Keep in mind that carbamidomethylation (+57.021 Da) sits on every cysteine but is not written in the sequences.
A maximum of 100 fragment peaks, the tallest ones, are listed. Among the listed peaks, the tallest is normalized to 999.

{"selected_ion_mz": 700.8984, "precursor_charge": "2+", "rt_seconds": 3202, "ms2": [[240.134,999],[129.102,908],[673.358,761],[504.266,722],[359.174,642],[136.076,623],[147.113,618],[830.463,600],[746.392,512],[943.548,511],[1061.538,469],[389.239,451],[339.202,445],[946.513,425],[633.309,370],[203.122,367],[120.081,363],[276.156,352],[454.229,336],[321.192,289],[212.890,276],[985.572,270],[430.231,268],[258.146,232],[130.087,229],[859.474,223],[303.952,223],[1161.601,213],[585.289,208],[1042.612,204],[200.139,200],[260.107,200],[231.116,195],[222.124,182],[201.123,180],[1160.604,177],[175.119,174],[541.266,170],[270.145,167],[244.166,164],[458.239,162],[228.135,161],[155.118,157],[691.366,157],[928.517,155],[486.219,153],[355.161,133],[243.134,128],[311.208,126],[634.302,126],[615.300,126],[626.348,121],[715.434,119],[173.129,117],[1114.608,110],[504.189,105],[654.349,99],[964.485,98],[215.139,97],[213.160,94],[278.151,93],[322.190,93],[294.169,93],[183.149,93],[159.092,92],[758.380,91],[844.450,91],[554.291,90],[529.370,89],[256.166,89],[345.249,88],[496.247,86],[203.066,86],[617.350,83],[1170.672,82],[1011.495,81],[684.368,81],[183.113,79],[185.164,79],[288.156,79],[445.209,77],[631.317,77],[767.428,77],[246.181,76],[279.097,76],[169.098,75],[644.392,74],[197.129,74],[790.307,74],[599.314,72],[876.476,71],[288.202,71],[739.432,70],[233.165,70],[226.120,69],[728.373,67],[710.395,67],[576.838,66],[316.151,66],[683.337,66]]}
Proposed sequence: VMQVLN(+0.98)ADAIVVK [0.99]
Elemental formula: C62H109N15O19S | Calculated mass: 1399.7745 Da | Error: +5.5 ppm | Bond coverage: 10 of 12 | Observed mass: 1399.782 Da | Stretches of unproven order: V1-M2, A9-I10
Peak assignments: 129.10 -> y1-H2O | 130.09 -> y1-NH3 | 147.11 -> y1 | 203.12 -> a2 | 231.12 -> b2 | 246.18 -> y2 | 345.25 -> y3 | 359.17 -> b3 | 458.24 -> b4 | 529.37 -> y5 | 576.84 -> y11-H2O 2+ | 644.39 -> y6 | 715.43 -> y7 | 830.46 -> y8 | 943.55 -> y9 | 1042.61 -> y10 | 1170.67 -> y11

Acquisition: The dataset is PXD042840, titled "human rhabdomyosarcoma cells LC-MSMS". Species: Homo sapiens. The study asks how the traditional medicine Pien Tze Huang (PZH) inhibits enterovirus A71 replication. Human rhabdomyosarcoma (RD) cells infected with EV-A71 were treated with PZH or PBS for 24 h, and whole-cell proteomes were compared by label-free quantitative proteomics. Recorded for this sample: strain: RD cell line; EV-A71 strain H; material: cells; medium: DMEM with 2% FBS; treatment: EV-A71 infection + vehicle (PBS); dose: MOI 0.01; time: 24 h. Protease used: trypsin. Setup: Q Exactive HF, HCD.